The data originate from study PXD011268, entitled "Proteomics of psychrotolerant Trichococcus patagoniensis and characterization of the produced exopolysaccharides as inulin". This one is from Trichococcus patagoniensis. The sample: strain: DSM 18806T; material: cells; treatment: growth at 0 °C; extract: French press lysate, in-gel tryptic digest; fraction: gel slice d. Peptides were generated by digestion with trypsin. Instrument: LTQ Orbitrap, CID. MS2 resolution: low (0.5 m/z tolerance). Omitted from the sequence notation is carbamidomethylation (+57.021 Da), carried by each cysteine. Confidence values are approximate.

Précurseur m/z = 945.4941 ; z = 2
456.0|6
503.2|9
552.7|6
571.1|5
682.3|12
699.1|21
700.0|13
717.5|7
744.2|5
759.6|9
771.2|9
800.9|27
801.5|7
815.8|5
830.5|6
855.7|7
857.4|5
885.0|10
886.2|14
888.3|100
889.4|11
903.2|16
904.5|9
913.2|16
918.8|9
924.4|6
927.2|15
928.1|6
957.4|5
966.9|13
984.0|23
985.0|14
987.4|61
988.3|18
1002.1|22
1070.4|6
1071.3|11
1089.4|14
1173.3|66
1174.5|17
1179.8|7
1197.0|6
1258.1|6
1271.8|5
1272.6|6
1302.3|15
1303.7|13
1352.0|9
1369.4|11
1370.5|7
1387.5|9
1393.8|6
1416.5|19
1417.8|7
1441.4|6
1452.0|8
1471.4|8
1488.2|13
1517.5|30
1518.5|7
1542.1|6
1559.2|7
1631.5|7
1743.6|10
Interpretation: ESGVTNEWVSGQITAALK [0.99]
PTMs: none
Calculated mass: 1888.9531 Da
Mass error: +10.9 ppm
Explained intensity: 62%
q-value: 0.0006
Protein match: Triosephosphate isomerase (tpiA, A0A2T5IN60)
Residues: 135-152
Species: Trichococcus patagoniensis
Matched peaks: y9 888.3, y11 1173.3, y10 987.4, y14 1517.5, b9 1002.1, b7-H2O 699.1, y13 1416.5, y10+i 988.3, y11+i 1174.5, b8 903.2, y12 1302.3, b10 1089.4, b8-NH3 886.2, b14 1488.2, b13-H2O 1369.4, b10-H2O 1071.3, y9+i 889.4, b8-H2O 885.0, b17 1743.6, y14²⁺ 759.6, b13 1387.5, y5 503.2, b14-NH3 1471.4, y14+i 1518.5, b5-H2O 456.0, y7 744.2, b6-NH3 571.1